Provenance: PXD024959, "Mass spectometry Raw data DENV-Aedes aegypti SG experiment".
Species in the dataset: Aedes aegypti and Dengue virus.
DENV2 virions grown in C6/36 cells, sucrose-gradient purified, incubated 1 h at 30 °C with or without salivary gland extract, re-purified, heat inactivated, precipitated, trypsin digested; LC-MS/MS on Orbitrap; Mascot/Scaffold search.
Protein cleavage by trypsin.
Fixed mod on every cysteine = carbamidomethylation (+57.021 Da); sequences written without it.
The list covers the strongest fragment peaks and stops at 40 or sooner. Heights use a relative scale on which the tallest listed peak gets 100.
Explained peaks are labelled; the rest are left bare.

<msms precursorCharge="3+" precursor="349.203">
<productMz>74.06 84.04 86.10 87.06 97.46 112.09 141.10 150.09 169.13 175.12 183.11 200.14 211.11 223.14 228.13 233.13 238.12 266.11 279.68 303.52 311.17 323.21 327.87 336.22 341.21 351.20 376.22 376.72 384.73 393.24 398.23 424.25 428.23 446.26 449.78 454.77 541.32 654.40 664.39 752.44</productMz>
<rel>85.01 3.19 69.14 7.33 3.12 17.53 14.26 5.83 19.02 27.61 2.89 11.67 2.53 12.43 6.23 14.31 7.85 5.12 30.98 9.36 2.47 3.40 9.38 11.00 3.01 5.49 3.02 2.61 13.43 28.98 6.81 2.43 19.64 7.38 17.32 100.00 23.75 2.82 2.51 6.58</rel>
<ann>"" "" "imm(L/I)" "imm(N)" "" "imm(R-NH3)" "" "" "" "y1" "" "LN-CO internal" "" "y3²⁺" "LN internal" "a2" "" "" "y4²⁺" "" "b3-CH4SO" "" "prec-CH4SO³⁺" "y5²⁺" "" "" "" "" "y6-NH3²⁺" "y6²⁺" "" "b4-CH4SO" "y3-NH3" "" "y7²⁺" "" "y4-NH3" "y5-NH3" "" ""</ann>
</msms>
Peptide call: M[Oxidation]LNILNRR
Conf.: 50%
Other candidates: M[Oxidation]LNIINRR (confidence 50%)